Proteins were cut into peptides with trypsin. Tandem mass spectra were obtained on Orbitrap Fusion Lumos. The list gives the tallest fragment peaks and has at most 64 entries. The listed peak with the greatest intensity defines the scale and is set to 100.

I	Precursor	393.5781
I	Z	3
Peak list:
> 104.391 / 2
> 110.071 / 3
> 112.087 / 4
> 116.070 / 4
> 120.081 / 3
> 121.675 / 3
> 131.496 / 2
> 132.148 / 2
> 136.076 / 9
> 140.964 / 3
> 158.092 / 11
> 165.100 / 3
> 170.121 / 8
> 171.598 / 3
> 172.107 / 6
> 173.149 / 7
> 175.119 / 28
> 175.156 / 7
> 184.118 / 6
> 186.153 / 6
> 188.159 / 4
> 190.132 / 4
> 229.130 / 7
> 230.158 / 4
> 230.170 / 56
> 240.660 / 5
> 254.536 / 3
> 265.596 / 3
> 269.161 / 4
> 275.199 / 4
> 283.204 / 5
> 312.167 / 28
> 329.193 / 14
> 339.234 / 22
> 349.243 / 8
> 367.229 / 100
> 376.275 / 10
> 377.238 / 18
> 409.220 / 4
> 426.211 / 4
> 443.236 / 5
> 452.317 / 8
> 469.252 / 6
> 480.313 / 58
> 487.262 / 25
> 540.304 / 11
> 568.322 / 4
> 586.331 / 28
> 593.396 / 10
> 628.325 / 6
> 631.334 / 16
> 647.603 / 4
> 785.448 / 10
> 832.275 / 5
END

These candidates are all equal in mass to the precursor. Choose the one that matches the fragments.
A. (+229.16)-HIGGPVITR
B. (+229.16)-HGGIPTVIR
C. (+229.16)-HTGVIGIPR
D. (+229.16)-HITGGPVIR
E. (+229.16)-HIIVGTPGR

E; (+229.16)-HIIVGTPGR. Matching b and y ions: 5 for A, 3 for B, 3 for C, 5 for D and 10 for E.

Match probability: 0.98
Interpreted peaks:
110.07 imm. H
112.09 imm. R-NH3
158.09 y1-NH3
165.10 y3 2+
175.12 y1
184.12 b1 2+
230.17 tag ion
240.66 b2 2+
312.17 y3-NH3
329.19 y3
339.23 a1
367.23 b1
452.32 a2
469.25 y5-H2O
480.31 b2
487.26 y5
568.32 y6-H2O
586.33 y6
593.40 b3